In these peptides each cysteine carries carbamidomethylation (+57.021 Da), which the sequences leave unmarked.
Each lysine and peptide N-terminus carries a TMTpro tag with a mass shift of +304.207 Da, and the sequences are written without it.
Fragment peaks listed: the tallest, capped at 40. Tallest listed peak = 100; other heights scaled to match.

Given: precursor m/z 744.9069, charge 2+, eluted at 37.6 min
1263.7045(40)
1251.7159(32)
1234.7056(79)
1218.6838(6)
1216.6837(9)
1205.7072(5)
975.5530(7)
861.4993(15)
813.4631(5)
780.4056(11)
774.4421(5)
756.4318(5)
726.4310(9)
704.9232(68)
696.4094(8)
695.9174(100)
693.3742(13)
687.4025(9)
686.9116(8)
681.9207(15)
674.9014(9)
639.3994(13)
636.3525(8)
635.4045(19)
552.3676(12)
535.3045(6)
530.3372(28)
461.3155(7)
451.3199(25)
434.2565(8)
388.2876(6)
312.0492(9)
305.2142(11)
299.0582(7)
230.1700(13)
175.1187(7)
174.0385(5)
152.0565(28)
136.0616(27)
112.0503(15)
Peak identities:
305.2142: cleaved tag
451.3199: y_1
461.3155: b_1
530.3372: b_2-98
635.4045: y_3
695.9174: p-98^2+
756.4318: b_4-98
861.4993: y_5
Ranked matches:
#1 RS[+79.9663]PEPSK - 0.95
Elemental formula: C49[13C]14H108N13[15N]4O21P
Calculated monoisotopic mass: 1487.7994 Da
Precursor error: -0.1 ppm
Source protein: Nuclear receptor corepressor 2 (Ncor2, Q9WU42)
Species: Mus musculus
Neutral mass: 1487.799 Da
Order taken from the database: P3-E4, P5-S6

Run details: The sample comes from Mus musculus. Proteins were proteolysed with trypsin. Analysis was carried out on Orbitrap Fusion Lumos.